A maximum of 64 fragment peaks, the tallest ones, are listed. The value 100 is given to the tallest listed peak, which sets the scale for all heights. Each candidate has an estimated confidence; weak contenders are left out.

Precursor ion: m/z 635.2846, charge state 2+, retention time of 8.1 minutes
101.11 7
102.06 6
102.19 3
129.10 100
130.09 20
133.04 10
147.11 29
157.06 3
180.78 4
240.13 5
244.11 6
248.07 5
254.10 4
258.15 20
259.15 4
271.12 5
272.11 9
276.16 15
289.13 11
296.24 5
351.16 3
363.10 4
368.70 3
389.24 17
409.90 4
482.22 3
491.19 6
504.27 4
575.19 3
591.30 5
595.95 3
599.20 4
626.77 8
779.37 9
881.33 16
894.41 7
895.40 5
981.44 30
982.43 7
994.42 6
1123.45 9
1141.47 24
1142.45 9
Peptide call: KC(+57.02)SDSTSDLEK
Posterior probability: 99%
Other contenders: none found
PTMs: carbamidomethylation on C2
Elemental formula: C49H84N14O23S
Precursor neutral mass: 1268.555 Da
Order not shown by the fragments: S5-T6
Fragment ions:
101.11 7 a1
102.06 6 Imm-E
102.19 3 none
129.10 100 y1-H2O
130.09 20 y1-NH3
133.04 10 Imm-C(cam)
147.11 29 y1
157.06 3 none
180.78 4 none
240.13 5 none
244.11 6 none
248.07 5 int. C(+57.02)S
254.10 4 none
258.15 20 y2-H2O
259.15 4 none
271.12 5 b2-H2O
272.11 9 b2-NH3
276.16 15 y2
289.13 11 b2
296.24 5 none
351.16 3 none
363.10 4 int. C(+57.02)SD
368.70 3 none
389.24 17 y3
409.90 4 none
482.22 3 y9-H2O 2+
491.19 6 b4
504.27 4 y4
575.19 3 none
591.30 5 y5
595.95 3 none
599.20 4 none
626.77 8 prec-NH3 2+
779.37 9 y7
881.33 16 b8
894.41 7 y8
895.40 5 none
981.44 30 y9
982.43 7 none
994.42 6 b9
1123.45 9 b10
1141.47 24 y10
1142.45 9 none

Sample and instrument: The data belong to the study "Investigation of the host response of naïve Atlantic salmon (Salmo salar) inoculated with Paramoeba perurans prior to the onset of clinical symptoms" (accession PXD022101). Derived from Salmo salar. Sample details: material: blood serum. Cleavage enzyme: trypsin. How were the spectra acquired? On Q Exactive, using HCD.